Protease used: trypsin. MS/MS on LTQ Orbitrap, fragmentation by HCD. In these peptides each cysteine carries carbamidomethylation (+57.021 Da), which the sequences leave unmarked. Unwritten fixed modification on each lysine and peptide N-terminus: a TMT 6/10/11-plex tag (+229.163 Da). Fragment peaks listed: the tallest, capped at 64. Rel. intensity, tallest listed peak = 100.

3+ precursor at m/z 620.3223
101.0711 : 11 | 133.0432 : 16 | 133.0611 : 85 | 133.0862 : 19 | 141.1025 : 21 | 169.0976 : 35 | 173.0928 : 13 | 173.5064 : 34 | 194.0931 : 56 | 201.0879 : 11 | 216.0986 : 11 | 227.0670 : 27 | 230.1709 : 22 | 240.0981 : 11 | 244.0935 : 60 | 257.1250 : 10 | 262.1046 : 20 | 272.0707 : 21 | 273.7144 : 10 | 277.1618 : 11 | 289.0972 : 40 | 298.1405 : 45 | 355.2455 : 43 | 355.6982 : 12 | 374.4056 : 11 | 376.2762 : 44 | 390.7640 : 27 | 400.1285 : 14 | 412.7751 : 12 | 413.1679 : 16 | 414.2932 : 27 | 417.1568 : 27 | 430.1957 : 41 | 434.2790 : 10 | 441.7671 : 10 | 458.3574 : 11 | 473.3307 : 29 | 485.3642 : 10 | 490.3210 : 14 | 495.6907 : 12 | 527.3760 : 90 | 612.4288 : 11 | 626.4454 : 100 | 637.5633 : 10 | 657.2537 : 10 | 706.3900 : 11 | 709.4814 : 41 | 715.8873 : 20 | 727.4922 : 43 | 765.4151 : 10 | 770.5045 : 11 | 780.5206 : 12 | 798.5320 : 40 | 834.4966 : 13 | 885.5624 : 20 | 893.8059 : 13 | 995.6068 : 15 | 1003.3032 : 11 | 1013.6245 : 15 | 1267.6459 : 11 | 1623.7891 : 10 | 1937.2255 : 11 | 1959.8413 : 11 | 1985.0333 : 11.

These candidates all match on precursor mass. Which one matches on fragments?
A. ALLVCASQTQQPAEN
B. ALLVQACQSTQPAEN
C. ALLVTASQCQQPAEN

C (ALLVTASQCQQPAEN).

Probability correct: 99%
Peak labels:
133.0611,y1
262.1046,y2
430.1957,y4
414.2932,b2
527.3760,b3
626.4454,b4
727.4922,b5
798.5320,b6
885.5624,b7
1013.6245,b8
244.0935,y2-H2O
413.1679,y4-NH3
709.4814,b5-H2O
780.5206,b6-H2O
995.6068,b8-H2O
141.1025,internal PA-CO
169.0976,internal PA
173.0928,internal TA
201.0879,internal AE
216.0986,internal SQ
257.1250,internal QQ
289.0972,internal QC
298.1405,internal PAE
417.1568,internal QCQ
101.0711,Imm-Q
133.0432,Imm-C(cam)
230.1709,cleaved tag